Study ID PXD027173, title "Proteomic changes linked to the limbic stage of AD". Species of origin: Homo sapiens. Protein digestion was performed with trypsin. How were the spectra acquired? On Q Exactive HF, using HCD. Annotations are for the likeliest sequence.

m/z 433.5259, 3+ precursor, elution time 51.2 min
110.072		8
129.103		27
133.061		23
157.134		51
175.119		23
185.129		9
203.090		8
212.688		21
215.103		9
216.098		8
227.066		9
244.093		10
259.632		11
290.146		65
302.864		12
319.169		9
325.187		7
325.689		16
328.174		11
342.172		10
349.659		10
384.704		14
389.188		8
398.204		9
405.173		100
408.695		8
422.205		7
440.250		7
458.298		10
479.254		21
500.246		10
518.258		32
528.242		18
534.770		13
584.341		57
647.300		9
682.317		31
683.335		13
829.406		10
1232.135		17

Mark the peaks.
405.17 [y3], 290.15 [y2], 518.26 [y4], 175.12 [y1], 479.25 [y8-H3PO4²⁺], 528.24 [y8²⁺], 683.34 [b6-H3PO4], 259.63 [y4²⁺], 500.25 [y4-H2O], 342.17 [b6-H3PO4²⁺], 244.09 [b2], 829.41 [y7-H3PO4], 227.07 [b2-NH3], 647.30 [y5], 203.09 [y3²⁺], 216.10 [a2]

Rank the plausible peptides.
DQKLS(+79.97)ELDDR (confidence 0.99)